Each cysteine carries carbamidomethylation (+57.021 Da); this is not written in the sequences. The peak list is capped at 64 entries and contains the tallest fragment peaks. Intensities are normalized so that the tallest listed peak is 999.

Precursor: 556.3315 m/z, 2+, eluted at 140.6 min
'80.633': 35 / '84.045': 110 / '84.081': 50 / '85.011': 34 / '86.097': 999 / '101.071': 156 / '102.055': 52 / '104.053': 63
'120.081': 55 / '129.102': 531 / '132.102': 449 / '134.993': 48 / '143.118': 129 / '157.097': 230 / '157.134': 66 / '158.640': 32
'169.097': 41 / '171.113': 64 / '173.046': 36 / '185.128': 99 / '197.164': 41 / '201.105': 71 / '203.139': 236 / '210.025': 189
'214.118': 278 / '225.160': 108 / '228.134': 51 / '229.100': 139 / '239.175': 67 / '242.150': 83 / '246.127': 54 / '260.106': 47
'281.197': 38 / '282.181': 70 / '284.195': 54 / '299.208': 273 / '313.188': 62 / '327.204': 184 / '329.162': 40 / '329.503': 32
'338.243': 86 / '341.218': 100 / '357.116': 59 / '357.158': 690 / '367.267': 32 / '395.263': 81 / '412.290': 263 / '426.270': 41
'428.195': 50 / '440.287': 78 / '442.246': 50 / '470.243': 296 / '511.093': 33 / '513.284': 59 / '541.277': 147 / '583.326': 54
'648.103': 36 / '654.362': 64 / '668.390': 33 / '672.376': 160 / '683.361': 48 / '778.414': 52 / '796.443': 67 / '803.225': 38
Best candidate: GVGLLPMQLAL 0.99
Chemical formula: C51H90N12O13S
Calculated monoisotopic mass: 1110.6471 Da
Share of listed intensity explained: 75%
Neutral mass: 1110.648 Da
Peptide ends: one end was not made by the enzyme
Stretches of unproven order: G1-V2, P6-Q8
Fragment matches:
'80.633': 35 <?> / '84.045': 110 <immonium Q-NH3> / '84.081': 50 <?> / '85.011': 34 <?> / '86.097': 999 <immonium L/I> / '101.071': 156 <immonium Q> / '102.055': 52 <?> / '104.053': 63 <immonium M>
'120.081': 55 <?> / '129.102': 531 <a2> / '132.102': 449 <y1> / '134.993': 48 <?> / '143.118': 129 <int GL-CO> / '157.097': 230 <b2> / '157.134': 66 <?> / '158.640': 32 <?>
'169.097': 41 <?> / '171.113': 64 <int GL> / '173.046': 36 <?> / '185.128': 99 <y2-H2O> / '197.164': 41 <?> / '201.105': 71 <int PM-CO> / '203.139': 236 <y2> / '210.025': 189 <?>
'214.118': 278 <b3> / '225.160': 108 <?> / '228.134': 51 <?> / '229.100': 139 <int PM> / '239.175': 67 <?> / '242.150': 83 <int QL> / '246.127': 54 <?> / '260.106': 47 <int MQ>
'281.197': 38 <?> / '282.181': 70 <?> / '284.195': 54 <int GLL> / '299.208': 273 <a4> / '313.188': 62 <int QLA> / '327.204': 184 <b4> / '329.162': 40 <?> / '329.503': 32 <?>
'338.243': 86 <?> / '341.218': 100 <?> / '357.116': 59 <?> / '357.158': 690 <int PMQ> / '367.267': 32 <?> / '395.263': 81 <?> / '412.290': 263 <a5> / '426.270': 41 <y4-H2O>
'428.195': 50 <?> / '440.287': 78 <b5> / '442.246': 50 <?> / '470.243': 296 <int LPMQ> / '511.093': 33 <?> / '513.284': 59 <?> / '541.277': 147 <int PMQLA> / '583.326': 54 <?>
'648.103': 36 <?> / '654.362': 64 <?> / '668.390': 33 <?> / '672.376': 160 <y6> / '683.361': 48 <?> / '778.414': 52 <?> / '796.443': 67 <b8> / '803.225': 38 <?>

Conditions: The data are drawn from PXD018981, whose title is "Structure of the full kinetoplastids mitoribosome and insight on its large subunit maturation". Organisms in this study: Leishmania tarentolae and Trypanosoma cruzi cruzi. Digestion of the proteins employed trypsin. Tandem mass spectra were obtained on Q Exactive.